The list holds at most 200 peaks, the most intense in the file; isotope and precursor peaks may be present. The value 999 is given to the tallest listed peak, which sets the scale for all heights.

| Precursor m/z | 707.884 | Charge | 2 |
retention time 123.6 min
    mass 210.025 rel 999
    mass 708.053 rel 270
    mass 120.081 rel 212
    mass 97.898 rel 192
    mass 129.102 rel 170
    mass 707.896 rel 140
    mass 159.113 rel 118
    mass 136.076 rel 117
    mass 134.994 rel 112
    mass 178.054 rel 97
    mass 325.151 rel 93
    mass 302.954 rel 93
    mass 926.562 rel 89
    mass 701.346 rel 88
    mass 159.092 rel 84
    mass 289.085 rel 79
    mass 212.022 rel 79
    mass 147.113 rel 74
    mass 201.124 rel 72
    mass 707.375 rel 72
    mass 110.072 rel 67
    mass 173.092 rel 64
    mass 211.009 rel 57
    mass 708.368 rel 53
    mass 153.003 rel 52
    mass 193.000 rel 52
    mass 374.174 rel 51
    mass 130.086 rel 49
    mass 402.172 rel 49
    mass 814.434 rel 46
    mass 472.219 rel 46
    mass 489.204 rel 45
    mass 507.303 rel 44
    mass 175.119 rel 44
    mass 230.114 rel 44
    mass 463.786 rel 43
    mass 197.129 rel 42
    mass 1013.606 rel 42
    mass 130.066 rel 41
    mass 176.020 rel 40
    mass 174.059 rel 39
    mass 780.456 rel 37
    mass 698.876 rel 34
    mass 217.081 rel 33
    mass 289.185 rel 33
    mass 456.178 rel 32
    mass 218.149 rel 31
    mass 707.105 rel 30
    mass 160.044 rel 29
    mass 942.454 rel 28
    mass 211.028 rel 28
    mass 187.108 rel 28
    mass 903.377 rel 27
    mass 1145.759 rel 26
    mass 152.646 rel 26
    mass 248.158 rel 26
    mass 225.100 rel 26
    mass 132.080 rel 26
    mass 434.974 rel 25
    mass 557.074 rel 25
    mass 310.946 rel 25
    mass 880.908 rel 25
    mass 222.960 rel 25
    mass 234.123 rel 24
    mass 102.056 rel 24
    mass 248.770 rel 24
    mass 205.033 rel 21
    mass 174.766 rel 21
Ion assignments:
102.056  immonium E
129.102  y1-H2O
130.086  y1-NH3
147.113  y1
174.059  b1
201.124  y2-NH3
218.149  y2
289.085  b2
289.185  y3
374.174  a3
402.172  b3
463.786  y9++
489.204  b4
507.303  y10++
698.876  precursor-H2O++
926.562  y9
942.454  b8
1013.606  y10
Best match: [+42.0106]-MDLSPVKEALAAK
Conf.: secure
Modified residues: acetylation on the N-terminus | Molecular formula: C62H107N15O20S | Intensity explained: 20% | Order not shown by the fragments: P5-E8, A9-L10

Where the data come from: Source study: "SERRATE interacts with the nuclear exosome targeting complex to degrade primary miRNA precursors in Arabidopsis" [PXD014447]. Taxonomy: Arabidopsis thaliana. enzyme=trypsin. Acquisition was done on Q Exactive.